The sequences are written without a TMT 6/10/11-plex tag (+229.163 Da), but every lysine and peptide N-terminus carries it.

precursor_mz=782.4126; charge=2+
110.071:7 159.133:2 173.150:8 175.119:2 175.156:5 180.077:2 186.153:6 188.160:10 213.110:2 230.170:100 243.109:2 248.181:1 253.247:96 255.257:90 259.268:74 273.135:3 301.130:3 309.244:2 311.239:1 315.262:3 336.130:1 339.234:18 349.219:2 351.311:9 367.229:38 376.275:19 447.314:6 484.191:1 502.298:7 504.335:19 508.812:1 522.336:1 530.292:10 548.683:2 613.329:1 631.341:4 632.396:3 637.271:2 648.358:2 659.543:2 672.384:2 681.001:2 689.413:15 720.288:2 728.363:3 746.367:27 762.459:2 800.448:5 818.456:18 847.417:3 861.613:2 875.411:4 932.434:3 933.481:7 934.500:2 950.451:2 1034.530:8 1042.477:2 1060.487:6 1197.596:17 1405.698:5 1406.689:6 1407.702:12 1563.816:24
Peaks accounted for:
  376.275 y1 +K
  447.314 y2 +A
  504.335 y3 +G
  632.396 y4 +Q
  689.413 y5 +G
  818.456 y6 +E
  933.481 y7 +D
  1034.530 y8 +T
  1197.596 y9 +Y
  367.229 b1 +H
  530.292 b2 +Y
  631.341 b3 +T
  746.367 b4 +D
  875.411 b5 +E
  932.434 b6 +G
  1060.487 b7 +Q
  672.384 y5-NH3
  800.448 y6-H2O
  613.329 b3-H2O
  728.363 b4-H2O
  1042.477 b7-H2O
  339.234 a1
  502.298 a2
  847.417 a5
  1563.816 p
  243.109 internal GQG
  110.071 immonium H
  230.170 tag ion
Suggested sequence: HYTDEGQGAK
Est. probability: 99%
Modifications: only the fixed ones; Formula: C62[13C]8H108N16[15N]2O22; Precursor mass error: +0.8 ppm; Explained intensity: 51%; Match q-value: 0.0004; Order taken from the database: none

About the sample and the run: organism=Lathyrus oleraceus subsp. oleraceus. Conditions of this sample: material: seed protein isolate. Proteolytic enzyme: trypsin. Analysis was carried out on Q Exactive.